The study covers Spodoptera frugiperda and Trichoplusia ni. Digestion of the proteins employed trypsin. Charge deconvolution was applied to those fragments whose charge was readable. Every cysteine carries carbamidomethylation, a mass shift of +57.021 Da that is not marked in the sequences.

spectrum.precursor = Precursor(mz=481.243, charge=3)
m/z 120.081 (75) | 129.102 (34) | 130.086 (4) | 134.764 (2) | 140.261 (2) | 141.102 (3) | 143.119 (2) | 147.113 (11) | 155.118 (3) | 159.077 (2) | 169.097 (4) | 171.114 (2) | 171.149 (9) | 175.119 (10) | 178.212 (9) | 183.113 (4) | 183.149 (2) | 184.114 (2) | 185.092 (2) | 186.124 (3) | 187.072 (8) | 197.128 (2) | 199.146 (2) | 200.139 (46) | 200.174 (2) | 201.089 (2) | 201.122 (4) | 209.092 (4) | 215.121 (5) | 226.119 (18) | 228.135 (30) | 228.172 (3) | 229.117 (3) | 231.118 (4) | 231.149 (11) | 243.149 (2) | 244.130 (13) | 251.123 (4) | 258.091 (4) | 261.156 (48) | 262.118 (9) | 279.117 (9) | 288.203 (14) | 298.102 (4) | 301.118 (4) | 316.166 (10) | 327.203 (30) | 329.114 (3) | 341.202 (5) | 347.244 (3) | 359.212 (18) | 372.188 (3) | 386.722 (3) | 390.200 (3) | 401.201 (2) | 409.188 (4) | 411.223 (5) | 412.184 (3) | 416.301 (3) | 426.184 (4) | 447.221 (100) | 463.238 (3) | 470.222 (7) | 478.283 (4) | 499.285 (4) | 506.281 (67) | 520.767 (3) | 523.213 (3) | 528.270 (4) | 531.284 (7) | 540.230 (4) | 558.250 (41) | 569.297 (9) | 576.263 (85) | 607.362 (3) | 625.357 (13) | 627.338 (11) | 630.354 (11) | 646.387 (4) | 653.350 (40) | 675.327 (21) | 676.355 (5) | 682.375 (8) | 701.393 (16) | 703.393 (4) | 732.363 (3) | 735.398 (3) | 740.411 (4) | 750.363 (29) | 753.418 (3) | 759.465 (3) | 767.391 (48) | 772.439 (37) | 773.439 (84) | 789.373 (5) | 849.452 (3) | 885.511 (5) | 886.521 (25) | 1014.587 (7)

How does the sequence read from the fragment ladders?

Converting the precursor at m/z 481.243 (3+) to neutral mass gives 1440.707 Da.

y ions, from the C-terminus, starting at water plus a proton (19.018):
y1 147.113: +128.095 = K
y2 261.156: +114.043 = N
y3 390.200: +129.044 = E
y4 447.221: +57.021 = G
y5 576.263: +129.042 = E
y6 675.327: +99.064 = V
y7 789.373: +114.046 = N
Last y ion to MH+: 652.34 = a stretch of undetermined residues

b ladder, starting at 1.007 for a proton, read from the N-terminus:
b2 228.172: +227.165 = a mass that would fit K + V
b3 359.212: +131.040 = M
b4 506.281: +147.069 = F
b5 653.350: +147.069 = F
b6 767.391: +114.041 = N

Putting the steps together: [227.165 Da]MFFNVEGENK. This is not a full sequence.

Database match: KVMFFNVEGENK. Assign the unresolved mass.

Gap 227.165 -> KV (227.163)
Its calculated mass is 1440.707 Da, and the precursor gives 1440.707.

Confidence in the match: 99%
Peak identities:
ion	m/z
y4	447.221
y5	576.263
imm(F)	120.081
b4	506.281
y2	261.156
b6	767.391
y5-H2O	558.250
b5	653.350
y1-H2O	129.102
b6-NH3	750.363
y6	675.327
b3	359.212
a5	625.357
y2-NH3	244.130
y1	147.113
internal-MF	279.117
internal-FN	262.118
internal-EG	187.072
b3-H2O	341.202
y7	789.373
internal-MFF	426.184
internal-MF-CO	251.123
internal-FFN	409.188
a4	478.283
internal-VM	231.118
y1-NH3	130.086
internal-VE-CO	201.122
internal-MFFN	540.230
y3	390.200
b2	228.172
y3-H2O	372.188
internal-VE	229.117
internal-EG-CO	159.077
a2	200.174